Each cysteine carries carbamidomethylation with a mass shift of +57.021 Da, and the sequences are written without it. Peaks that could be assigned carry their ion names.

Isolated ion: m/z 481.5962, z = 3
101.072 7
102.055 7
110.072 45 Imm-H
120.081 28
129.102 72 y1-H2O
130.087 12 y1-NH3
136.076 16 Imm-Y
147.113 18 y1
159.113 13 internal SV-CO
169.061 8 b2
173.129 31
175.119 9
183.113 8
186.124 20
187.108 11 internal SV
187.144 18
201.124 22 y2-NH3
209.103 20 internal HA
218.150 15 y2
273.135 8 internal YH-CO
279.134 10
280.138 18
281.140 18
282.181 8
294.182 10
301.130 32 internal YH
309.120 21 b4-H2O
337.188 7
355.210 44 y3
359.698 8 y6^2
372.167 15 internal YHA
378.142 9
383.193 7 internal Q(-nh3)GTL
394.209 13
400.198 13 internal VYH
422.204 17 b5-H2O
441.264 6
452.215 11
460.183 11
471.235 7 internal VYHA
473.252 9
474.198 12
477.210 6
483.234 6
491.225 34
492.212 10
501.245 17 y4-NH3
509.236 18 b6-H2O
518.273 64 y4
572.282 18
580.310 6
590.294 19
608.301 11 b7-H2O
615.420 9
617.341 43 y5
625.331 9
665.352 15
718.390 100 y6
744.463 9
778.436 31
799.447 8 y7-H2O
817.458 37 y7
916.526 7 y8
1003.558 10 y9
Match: GQ(-nh3)GTLSVVTVYHAK
Assignment confidence: 40%
Next best: none of these 60%

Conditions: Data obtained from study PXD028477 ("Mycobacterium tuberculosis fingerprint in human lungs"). Species in the dataset: Homo sapiens and Mycobacterium tuberculosis H37Rv. Recorded for this sample: material: exhaled breath condensate; extract: total protein, trypsin digest. Digest: trypsin. Note that the instrument was Q Exactive HF-X.